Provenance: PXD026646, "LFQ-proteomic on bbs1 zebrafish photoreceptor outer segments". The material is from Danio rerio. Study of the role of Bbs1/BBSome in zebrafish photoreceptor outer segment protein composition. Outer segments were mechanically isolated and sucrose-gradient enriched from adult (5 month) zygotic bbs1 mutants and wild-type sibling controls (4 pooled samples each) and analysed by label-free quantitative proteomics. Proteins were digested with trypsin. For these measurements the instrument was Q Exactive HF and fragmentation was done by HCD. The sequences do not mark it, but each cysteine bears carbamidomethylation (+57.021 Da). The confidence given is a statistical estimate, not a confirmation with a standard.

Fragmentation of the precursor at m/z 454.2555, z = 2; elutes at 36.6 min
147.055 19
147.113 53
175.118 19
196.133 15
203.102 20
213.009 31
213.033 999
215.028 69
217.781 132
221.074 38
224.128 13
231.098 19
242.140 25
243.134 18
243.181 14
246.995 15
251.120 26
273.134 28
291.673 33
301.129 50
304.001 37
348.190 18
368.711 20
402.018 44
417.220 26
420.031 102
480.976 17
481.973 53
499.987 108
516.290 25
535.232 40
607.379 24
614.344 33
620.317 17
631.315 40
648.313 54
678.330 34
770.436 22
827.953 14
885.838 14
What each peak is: 147.113 [y1] | 607.379 [y5] | 770.436 [y6] | 301.129 [b2] | 535.232 [b4] | 648.313 [b5] | 273.134 [a2] | 620.317 [a5]
Peptide: HYYALLK - 0.90
Mods: none
Elemental formula: C45H66N10O10
Calculated monoisotopic mass: 906.4963 Da
Mass error: +0.1 ppm
Explained intensity: 12%
Bonds covered: 5 of 6